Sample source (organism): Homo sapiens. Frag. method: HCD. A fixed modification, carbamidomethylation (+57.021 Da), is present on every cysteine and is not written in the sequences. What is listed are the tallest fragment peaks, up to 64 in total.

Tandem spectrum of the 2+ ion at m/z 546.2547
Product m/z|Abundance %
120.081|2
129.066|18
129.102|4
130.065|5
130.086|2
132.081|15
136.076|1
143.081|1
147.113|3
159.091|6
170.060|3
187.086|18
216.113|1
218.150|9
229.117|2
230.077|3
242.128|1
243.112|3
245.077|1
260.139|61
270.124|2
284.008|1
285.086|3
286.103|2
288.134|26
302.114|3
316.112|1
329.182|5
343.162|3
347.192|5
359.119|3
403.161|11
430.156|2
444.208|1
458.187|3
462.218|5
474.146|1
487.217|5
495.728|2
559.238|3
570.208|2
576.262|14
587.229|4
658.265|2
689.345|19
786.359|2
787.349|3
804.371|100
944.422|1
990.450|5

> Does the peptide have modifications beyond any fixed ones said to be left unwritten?
No modifications to list.

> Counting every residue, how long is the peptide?
Number of residues: 9.

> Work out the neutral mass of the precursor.
1090.495 Da, calculated as (m/z − 1.00728) × 2.

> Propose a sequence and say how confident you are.
1) TWDINDEAK	firm

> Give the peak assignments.
- y1-H2O, 129.102
- y1-NH3, 130.086
- y1, 147.113
- Imm-W, 159.091
- y2, 218.150
- int. DI, 229.117
- int. ND, 230.077
- int. DE, 245.077
- a2, 260.139
- b2-H2O, 270.124
- b2, 288.134
- int. WD, 302.114
- int. DEA, 316.112
- y3-H2O, 329.182
- int. DIN, 343.162
- y3, 347.192
- int. NDE, 359.119
- b3, 403.161
- int. NDEA, 430.156
- y4-H2O, 444.208
- int. DIND, 458.187
- y4, 462.218
- y8-NH3^2, 487.217
- y8^2, 495.728
- y5-NH3, 559.238
- y5, 576.262
- y6, 689.345
- y7-H2O, 786.359
- y7-NH3, 787.349
- y7, 804.371
- y8, 990.450

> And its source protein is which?
Grainyhead-like protein 1 homolog (GRHL1, Q9NZI5), residues 362 to 370.

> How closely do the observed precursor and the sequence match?
Calculated m/z: 546.2538; error: +1.6 ppm.